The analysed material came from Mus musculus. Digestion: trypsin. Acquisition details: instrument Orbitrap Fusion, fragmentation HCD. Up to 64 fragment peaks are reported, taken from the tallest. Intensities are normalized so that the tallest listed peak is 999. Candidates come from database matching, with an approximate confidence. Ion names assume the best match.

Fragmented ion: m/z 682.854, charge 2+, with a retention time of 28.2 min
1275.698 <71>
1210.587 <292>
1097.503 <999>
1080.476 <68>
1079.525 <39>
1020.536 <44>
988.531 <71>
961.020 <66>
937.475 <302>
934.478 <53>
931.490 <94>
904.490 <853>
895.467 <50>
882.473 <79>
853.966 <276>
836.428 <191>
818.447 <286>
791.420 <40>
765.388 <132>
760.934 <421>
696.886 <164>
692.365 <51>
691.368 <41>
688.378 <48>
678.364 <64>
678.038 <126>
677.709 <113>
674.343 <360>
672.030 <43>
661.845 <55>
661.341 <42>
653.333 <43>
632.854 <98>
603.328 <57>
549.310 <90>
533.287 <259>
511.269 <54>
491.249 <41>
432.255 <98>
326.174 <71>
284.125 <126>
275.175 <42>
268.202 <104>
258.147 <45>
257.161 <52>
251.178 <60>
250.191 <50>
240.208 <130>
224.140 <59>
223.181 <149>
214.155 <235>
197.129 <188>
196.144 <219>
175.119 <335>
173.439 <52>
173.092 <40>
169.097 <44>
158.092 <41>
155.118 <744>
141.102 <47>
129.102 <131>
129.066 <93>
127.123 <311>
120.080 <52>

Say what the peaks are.
120.080 → F immonium
127.123 → a1
155.118 → b1
158.092 → y1-NH3
173.092 → int. TA
175.119 → y1
240.208 → a2
250.191 → b2-H2O
251.178 → b2-NH3
268.202 → b2
511.269 → b4-H2O
549.310 → y4
674.343 → prec-NH3++
765.388 → y6
836.428 → y7
937.475 → y8
1080.476 → y9-NH3
1097.503 → y9
1210.587 → y10

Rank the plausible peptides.
[Delta:H(2)C(2)]-KIC[Carbamidomethyl]TASENFLR
Confidence in the match: probable
Other candidates: none